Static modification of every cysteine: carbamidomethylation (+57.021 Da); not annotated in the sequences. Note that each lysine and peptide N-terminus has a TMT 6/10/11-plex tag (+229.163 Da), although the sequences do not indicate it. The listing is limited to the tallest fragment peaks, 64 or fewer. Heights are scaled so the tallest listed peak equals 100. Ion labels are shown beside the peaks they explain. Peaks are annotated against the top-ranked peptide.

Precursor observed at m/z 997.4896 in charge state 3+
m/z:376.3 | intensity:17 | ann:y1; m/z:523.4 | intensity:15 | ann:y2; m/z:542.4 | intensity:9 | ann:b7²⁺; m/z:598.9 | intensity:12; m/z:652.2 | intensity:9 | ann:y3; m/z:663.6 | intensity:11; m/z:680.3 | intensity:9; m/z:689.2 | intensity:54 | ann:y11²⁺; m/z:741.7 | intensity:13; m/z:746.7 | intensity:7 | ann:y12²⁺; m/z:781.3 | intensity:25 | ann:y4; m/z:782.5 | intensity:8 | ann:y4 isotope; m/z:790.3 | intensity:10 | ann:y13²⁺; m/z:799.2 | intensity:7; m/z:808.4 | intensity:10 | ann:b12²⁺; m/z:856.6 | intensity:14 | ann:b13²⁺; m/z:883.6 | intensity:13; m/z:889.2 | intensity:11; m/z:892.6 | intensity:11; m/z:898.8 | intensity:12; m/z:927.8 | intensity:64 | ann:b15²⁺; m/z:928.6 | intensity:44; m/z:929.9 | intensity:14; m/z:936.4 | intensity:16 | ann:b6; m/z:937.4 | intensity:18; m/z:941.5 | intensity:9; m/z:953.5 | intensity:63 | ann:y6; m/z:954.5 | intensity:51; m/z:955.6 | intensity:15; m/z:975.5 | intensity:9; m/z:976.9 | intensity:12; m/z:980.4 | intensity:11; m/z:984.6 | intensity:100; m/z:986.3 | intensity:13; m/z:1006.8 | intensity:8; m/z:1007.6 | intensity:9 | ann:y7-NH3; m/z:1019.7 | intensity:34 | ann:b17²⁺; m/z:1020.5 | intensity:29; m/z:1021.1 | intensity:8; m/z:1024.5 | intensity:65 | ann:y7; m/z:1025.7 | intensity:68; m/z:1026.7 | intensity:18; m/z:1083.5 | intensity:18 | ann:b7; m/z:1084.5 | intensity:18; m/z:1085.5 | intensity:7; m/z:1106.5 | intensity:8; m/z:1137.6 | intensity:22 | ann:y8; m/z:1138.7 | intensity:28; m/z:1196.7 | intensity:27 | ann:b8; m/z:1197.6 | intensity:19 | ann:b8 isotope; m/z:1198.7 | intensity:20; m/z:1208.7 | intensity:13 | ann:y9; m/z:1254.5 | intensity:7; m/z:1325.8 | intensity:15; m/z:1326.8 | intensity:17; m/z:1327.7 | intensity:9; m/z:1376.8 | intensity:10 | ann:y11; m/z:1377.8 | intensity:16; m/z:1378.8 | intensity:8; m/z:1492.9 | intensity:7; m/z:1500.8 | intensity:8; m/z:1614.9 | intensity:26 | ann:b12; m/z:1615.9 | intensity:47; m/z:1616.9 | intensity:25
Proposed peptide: NQMADFFIESSDPAAIAN[+0.9840]GEEFK (confidence 0.95)
Modified residues: deamidation on N18
Formula: C127[13C]8H202N28[15N]2O44S
Calculated mass: 2989.4421 Da
Error: +1.6 ppm
Matched intensity: 42%
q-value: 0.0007
From protein: valine--tRNA ligase (PAPYR_5117, A0ABQ8UM49)
Residues whose order the peaks leave open: N1-F6, E9-S10, N18-G19

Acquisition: Taxon: Paratrimastix pyriformis. The sample: material: cells; tmt channels: differential centrifugation subcellular fractions (LOPIT). Enzyme: trypsin. For these measurements the instrument was Orbitrap Fusion and fragmentation was done by CID. Low-resolution MS/MS; allow 0.5 m/z on fragment masses.